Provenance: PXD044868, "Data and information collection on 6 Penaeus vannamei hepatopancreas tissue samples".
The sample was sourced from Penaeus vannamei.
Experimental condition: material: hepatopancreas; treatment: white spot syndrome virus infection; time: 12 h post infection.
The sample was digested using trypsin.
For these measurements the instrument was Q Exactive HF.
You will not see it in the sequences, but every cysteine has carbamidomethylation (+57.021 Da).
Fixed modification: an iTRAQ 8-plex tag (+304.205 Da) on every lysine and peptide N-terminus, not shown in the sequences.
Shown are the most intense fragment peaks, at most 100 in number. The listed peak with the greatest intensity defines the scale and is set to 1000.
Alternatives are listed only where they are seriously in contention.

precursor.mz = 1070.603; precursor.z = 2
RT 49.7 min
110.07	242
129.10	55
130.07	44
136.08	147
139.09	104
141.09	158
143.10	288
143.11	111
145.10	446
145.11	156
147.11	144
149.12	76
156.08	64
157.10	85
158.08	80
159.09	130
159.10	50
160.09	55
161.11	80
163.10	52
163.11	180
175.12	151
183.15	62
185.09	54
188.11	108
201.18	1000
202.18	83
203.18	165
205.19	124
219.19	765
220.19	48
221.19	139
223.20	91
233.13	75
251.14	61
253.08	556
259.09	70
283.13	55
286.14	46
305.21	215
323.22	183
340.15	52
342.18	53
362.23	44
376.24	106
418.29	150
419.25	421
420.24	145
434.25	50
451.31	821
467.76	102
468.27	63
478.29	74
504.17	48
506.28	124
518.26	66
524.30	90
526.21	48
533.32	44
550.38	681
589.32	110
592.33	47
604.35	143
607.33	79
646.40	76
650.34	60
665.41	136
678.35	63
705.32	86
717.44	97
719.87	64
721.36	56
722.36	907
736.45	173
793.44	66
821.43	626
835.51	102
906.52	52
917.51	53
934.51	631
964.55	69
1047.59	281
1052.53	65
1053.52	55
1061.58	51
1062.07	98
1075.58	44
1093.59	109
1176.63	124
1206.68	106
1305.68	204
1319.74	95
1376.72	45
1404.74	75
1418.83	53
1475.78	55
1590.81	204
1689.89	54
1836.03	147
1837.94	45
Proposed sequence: NSTDVIIEEVADVK (secure)
Elemental formula: C79[13C]14H158N22[15N]2O32
Calculated mass: 2139.1884 Da
Explained intensity: 43%
Bond coverage: 13 of 13
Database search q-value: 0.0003
Observed mass: 2139.191 Da
Ion assignments: {"259.09": "EE internal", "286.14": "VAD internal", "305.21": "intact tag", "419.25": "b1", "451.31": "y1", "478.29": "a2", "506.28": "b2", "550.38": "y2", "589.32": "b3-H2O", "607.33": "b3", "665.41": "y3", "705.32": "b4-NH3", "722.36": "b4", "736.45": "y4", "821.43": "b5", "835.51": "y5", "906.52": "a6", "934.51": "b6", "964.55": "y6", "1047.59": "b7", "1075.58": "y7-H2O", "1093.59": "y7", "1176.63": "b8", "1206.68": "y8", "1305.68": "b9", "1404.74": "b10", "1418.83": "y10", "1475.78": "b11", "1590.81": "b12"}